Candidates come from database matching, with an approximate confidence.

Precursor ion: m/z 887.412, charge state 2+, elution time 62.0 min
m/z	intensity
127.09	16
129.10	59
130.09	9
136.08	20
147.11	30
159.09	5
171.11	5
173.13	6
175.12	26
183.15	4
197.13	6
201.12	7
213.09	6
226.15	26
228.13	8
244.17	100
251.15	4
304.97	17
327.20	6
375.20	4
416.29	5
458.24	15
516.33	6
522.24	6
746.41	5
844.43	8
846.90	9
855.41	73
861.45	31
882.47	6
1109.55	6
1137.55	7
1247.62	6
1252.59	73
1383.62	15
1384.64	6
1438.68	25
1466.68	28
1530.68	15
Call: RVFITEDFEDMM[+15.9949]PK, toss-up, 55%; RVFITEDFEDM[+15.9949]MPK, toss-up, 45%
The doubt is over which residue is modified.
Observed mass: 1772.809 Da
Fragment annotation (first sequence):
244.17 y_2
855.41 precursor-CH4SO++
1252.59 b_10
129.10 y_1-H2O
861.45 b_7
147.11 y_1
226.15 y_2-H2O
1383.62 b_11
458.24 y_4-CH4SO
1530.68 b_12
130.09 y_1-NH3
844.43 b_7-NH3
1137.55 b_9
522.24 y_4
516.33 b_4
327.20 y_3-CH4SO
746.41 b_6

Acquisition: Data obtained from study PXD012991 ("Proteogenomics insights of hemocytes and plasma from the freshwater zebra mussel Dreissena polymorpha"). Sample species: Dreissena polymorpha. Peptides were produced with trypsin as the protease. Instrument for these spectra: Q Exactive.